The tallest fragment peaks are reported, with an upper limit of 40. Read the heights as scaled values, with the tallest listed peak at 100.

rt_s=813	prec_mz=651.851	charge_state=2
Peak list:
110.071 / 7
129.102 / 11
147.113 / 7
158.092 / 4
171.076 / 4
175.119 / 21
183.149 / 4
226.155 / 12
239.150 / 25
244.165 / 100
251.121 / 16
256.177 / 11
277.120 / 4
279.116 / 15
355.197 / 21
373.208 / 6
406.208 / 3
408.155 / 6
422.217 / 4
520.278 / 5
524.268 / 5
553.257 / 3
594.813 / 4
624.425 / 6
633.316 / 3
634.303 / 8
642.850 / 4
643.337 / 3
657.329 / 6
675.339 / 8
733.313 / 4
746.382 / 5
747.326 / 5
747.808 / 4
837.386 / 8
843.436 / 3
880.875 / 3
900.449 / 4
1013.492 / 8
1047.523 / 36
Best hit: VRPISVASSC[Carbamidomethyl]AR
Match probability: 0.90
Modifications: carbamidomethylation on C10
Theoretical neutral mass: 1301.6874 Da
Bond coverage: 3 of 11
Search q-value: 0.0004
Protein: tissue kallikrein (KLK14, A0AAA9SDM5)
Position in protein: 133-144
Organism: Bos taurus
Order not shown by the fragments: V1-R2, P3-I4, S5-A11
Identified fragments:
158.092 → y1-NH3+
175.119 → y1+
239.150 → b2-NH3+
256.177 → b2+
524.268 → y10++
642.850 → prec-H2O++
643.337 → prec-NH3++
837.386 → y8+
1047.523 → y10+

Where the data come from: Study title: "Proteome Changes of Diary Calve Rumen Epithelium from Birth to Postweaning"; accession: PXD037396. The analysed material came from Bos taurus. Proteolytic enzyme: trypsin. Setup: Q Exactive HF, HCD.